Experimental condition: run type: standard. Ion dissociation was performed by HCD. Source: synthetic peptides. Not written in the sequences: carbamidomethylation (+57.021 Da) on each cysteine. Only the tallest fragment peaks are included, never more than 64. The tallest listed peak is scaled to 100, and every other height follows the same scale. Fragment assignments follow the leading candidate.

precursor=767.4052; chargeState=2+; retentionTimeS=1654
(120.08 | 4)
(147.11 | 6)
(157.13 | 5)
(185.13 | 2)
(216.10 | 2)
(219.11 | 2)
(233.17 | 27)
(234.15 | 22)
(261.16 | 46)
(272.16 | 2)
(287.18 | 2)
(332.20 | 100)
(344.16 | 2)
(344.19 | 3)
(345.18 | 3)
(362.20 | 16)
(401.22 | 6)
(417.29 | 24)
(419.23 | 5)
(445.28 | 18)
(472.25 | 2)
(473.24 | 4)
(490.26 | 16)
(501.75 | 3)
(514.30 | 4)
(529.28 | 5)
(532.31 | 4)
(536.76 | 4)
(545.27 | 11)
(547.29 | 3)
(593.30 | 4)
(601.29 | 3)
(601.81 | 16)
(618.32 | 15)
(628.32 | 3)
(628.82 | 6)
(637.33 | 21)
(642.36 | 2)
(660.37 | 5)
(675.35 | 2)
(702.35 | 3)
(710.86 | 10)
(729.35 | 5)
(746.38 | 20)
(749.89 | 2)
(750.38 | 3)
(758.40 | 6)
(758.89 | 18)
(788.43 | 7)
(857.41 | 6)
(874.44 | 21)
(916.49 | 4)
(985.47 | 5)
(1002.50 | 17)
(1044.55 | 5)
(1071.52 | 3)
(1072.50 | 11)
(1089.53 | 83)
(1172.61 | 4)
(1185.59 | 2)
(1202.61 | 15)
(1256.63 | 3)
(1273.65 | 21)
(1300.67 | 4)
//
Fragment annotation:
y1 147.11
y2 234.15
y3 362.20
y4 490.26
y5 618.32
y6 746.38
y7 874.44
y8 1002.50
y8++ 501.75
y9 1089.53
y9++ 545.27
y10 1202.61
y10++ 601.81
y11 1273.65
y11++ 637.33
y12++ 710.86
b2 261.16
b3 332.20
b4 445.28
b5 532.31
b6 660.37
b7 788.43
b8 916.49
b9 1044.55
b10 1172.61
b11 1300.67
y3-H2O 344.19
y3-NH3 345.18
y4-H2O 472.25
y4-NH3 473.24
y5-NH3 601.29
y6-NH3 729.35
y7-NH3 857.41
y8-NH3 985.47
y9-H2O 1071.52
y9-NH3 1072.50
y9-NH3++ 536.76
y10-NH3 1185.59
y10-NH3++ 593.30
y11-NH3 1256.63
y11-H2O++ 628.32
y11-NH3++ 628.82
y12-NH3++ 702.35
b5-H2O 514.30
b6-H2O 642.36
a2 233.17
a4 417.29
prec-H2O++ 758.40
prec-NH3++ 758.89
internal-AI-CO 157.13
internal-AI 185.13
internal-SQ 216.10
internal-FA 219.11
internal-AIS 272.16
internal-SQQ 344.16
internal-FAIS 419.23
imm F 120.08
Sequences that fit:
#1 IFAISQQQQQQSK (confidence 99%)
PTMs: none; Formula: C66H108N20O22; Precursor error: +0.7 ppm; Explained intensity: 97%; Cleavages seen: 12 of 12